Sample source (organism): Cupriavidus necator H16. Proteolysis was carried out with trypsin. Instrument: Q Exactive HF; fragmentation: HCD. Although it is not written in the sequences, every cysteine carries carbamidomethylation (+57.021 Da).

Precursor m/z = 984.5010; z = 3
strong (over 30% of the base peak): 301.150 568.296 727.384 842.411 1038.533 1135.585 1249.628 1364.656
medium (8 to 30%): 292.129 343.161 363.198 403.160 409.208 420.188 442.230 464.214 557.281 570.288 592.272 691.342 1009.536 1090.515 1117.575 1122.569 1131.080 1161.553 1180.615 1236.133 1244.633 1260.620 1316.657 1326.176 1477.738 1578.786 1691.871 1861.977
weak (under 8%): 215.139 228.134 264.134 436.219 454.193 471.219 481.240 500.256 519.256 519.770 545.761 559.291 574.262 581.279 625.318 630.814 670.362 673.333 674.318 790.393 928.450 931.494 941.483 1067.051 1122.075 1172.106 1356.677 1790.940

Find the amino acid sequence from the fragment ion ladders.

The precursor at m/z 984.5010 with charge 3+ has a neutral mass of 2950.481 Da.

Start at 19.018 (water plus a proton) and follow the y series from the C-terminus:
y ion 363.198: +344.180 = a stretch of undetermined residues
y ion 500.256: +137.058 = H
y ion 557.281: +57.025 = G
y ion 670.362: +113.081 = L/I
y ion 727.384: +57.022 = G
y ion 842.411: +115.027 = maybe D
y ion 941.483: +99.072 = V
y ion 1038.533: +97.050 = P
y ion 1135.585: +97.052 = P
y ion 1249.628: +114.043 = N
y ion 1364.656: +115.028 = D
y ion 1477.738: +113.082 = L/I
y ion 1578.786: +101.048 = T
y ion 1691.871: +113.085 = L/I
y ion 1790.940: +99.069 = V
y ion 1861.977: +71.037 = A
From: last y ion; to: whole peptide (MH+); difference: 1089.51 = a stretch of undetermined residues

b series, reading in from the N-terminus, initial value a proton (1.007):
b ion 301.150: +300.143 = a stretch of undetermined residues
b ion 464.214: +163.064 = Y
b ion 592.272: +128.058 = Q
b ion 691.342: +99.070 = V
b ion 1090.515: +399.173 = a stretch of undetermined residues
b ion 1161.553: +71.038 = A
b ion 1260.620: +99.067 = V

That gives <300.143>YQV<399.173>AVLTLDNPPV<115.027>GLGH<344.180>; these steps do not settle the rest. Mass does not tell L from I, so L stands for either.

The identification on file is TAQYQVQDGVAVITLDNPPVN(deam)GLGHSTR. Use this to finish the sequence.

300.143 = TAQ (calculated 300.143)
399.173 = QDGV (calculated 399.175)
115.027 = N(deam) (calculated 115.027)
344.180 = STR (calculated 344.181)
The whole peptide comes to 2950.478 Da, against 2950.481 measured.

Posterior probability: 99%
Fragment annotation: 1135.585 -> y11; 727.384 -> y7; 568.296 -> y11 2+; 1038.533 -> y10; 301.150 -> b3; 1249.628 -> y12; 842.411 -> y8; 1364.656 -> y13; 1578.786 -> y15; 292.129 -> int(QY); 1691.871 -> y16; 464.214 -> b4; 1122.569 -> y22-NH3 2+; 691.342 -> b6; 1180.615 -> y23 2+; 1326.176 -> y25 2+; 592.272 -> b5; 1131.080 -> y22 2+; 1117.575 -> y11-H2O; 409.208 -> int(PPVN(deam)); 1477.738 -> y14; 1236.133 -> y24-NH3 2+; 1161.553 -> b11; 1244.633 -> y24 2+; 557.281 -> y5; 363.198 -> y3; 343.161 -> int(VQD); 1090.515 -> b10; 420.188 -> int(QYQ); 1009.536 -> y20 2+; 1260.620 -> b12; 1861.977 -> y18; 1067.051 -> y21 2+; 1790.940 -> y17; 264.134 -> int(QY-CO); 625.318 -> y12 2+; 1172.106 -> y23-NH3 2+; 670.362 -> y6; 941.483 -> y9; 674.318 -> b6-NH3; 436.219 -> a4; 519.256 -> int(QYQV); 500.256 -> y4; 574.262 -> b5-H2O; 559.291 -> y11-H2O 2+; 519.770 -> y10 2+; 215.139 -> int(IT); 228.134 -> int(QV); 931.494 -> y18 2+; 673.333 -> b6-H2O; 1122.075 -> y22-H2O 2+; 1356.677 -> b13-NH3; 471.219 -> int(QVQD)